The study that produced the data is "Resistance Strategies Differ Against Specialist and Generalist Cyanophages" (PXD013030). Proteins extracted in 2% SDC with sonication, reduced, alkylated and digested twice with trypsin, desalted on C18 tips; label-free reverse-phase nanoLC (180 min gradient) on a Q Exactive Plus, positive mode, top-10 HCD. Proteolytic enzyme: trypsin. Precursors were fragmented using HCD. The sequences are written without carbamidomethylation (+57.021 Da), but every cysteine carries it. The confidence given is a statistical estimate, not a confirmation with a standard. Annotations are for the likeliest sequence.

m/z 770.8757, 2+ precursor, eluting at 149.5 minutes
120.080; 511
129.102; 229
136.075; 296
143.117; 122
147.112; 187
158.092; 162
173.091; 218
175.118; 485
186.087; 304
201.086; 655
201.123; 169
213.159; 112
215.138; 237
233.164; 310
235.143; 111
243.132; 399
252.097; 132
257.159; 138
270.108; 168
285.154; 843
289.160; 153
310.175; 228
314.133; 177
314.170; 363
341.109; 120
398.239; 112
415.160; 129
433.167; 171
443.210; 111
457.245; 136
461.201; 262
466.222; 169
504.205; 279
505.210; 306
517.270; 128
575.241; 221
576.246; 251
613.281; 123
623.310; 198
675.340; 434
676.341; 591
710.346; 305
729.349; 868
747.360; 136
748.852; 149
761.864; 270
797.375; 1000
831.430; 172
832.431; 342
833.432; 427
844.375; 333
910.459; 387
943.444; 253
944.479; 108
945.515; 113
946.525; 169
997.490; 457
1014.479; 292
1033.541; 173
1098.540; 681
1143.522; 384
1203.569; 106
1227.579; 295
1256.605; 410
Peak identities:
- y1+ +R, 175.118
- y5+, 623.310
- y6+ +S, 710.346
- y7+ +S, 797.375
- y8+ +I, 910.459
- y9+ +S, 997.490
- y10+ +T, 1098.540
- y11+ +E, 1227.579
- b2+ +AE, 201.086
- b3+ +L, 314.170
- b4+ +E, 443.210
- y1-NH3+, 158.092
- b6-H2O+, 613.281
- a2+, 173.091
- p-H2O++, 761.864
- imm. Y, 136.075
Call: AELETSISSGYLDR (confidence 99%)
Modified residues: none | Chemical formula: C65H105N17O26 | Calculated monoisotopic mass: 1539.7417 Da | Precursor mass error: -3.1 ppm | Share of listed intensity explained: 33% | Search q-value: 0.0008 | Order not shown by the fragments: A1-E2, G10-D13
Likely also present: NAVIEAVDPDLDNR (2+), giving b2+ 186.087, b3+ 285.154, y2+ 289.160, b4+ 398.239, y4+ 517.270, y6+ 729.349, y7+ 844.375, y8+ 943.444, y9+ 1014.479, y10+ 1143.522, y11+ 1256.605